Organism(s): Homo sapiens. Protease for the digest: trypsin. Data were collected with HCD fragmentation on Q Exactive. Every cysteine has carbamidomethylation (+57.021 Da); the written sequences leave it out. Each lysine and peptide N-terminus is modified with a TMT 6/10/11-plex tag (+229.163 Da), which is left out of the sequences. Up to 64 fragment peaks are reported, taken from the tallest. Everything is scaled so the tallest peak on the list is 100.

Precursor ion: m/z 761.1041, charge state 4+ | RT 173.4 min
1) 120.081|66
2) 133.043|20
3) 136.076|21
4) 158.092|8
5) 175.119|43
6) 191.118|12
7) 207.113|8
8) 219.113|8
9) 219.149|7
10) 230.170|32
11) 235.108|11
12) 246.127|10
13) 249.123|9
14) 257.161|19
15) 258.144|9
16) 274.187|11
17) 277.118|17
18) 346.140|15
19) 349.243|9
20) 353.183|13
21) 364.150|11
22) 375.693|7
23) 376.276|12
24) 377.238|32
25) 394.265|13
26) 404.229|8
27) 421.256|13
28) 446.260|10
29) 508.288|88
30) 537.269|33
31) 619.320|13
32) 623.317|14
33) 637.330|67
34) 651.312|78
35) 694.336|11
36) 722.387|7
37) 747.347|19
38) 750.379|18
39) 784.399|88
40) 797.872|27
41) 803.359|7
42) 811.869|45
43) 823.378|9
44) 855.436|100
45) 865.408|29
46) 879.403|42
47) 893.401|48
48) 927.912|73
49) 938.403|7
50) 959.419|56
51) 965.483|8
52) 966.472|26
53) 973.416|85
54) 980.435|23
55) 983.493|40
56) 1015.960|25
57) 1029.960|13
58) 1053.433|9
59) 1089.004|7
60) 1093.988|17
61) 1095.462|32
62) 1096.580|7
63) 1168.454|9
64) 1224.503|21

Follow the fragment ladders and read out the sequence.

The precursor at m/z 761.1041, charge 4+, has a neutral mass of 3040.387 Da.

Start at 19.018 (water plus a proton) and follow the y series from the C-terminus:
y1 175.119: +156.101 = R
y2 274.187: +99.068 = V
y3 421.256: +147.069 = F
y4 508.288: +87.032 = S
y5 637.330: +129.042 = E
y6 784.399: +147.069 = F
y7 855.436: +71.037 = A
y8 983.493: +128.057 = Q
y9 1096.580: +113.087 = L/I
MH+ - last y ion: 1944.81 = an unassigned stretch

b series, N-terminal end first, starting from the mass of a proton (1.007):
b1 377.238: +376.231 = F with the terminal +229.16
b2 537.269: +160.031 = C(+57.02)
b3 651.312: +114.043 = N
b4 750.379: +99.067 = V
b5 865.408: +115.029 = D
b6 980.435: +115.027 = D
b7 1095.462: +115.027 = D
b8 1224.503: +129.041 = E

From b 1224.503, y 1096.580 and the neutral mass: 721.32 = an unassigned stretch

From these steps alone: FCNVDDDE{721.32}LQAFESFVR. Mass does not tell L from I, so L stands for either.

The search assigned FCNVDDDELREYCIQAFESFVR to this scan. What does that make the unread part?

- LREYC(+57.02): calculated 721.322, observed 721.32
Total: 3040.390 Da calculated, 3040.387 Da from the precursor.

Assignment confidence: 99%
Assigned peaks:
175.12,y1
274.19,y2
421.26,y3
508.29,y4
637.33,y5
784.40,y6
855.44,y7
983.49,y8
1096.58,y9
1089.00,y17++
377.24,b1
537.27,b2
651.31,b3
750.38,b4
865.41,b5
980.44,b6
1095.46,b7
1224.50,b8
747.35,b10++
811.87,b11++
893.40,b12++
973.42,b13++
1029.96,b14++
1093.99,b15++
158.09,y1-NH3
257.16,y2-NH3
404.23,y3-NH3
619.32,y5-H2O
965.48,y8-H2O
966.47,y8-NH3
803.36,b11-NH3++
349.24,a1
623.32,a3
722.39,a4
191.12,AF-CO internal
207.11,SF-CO internal
219.11,AF internal
235.11,SF internal
249.12,FE-CO internal
277.12,FE internal
346.14,FES-H2O internal
364.15,FES internal
120.08,imm F
133.04,imm C(cam)
136.08,imm Y
230.17,cleaved tag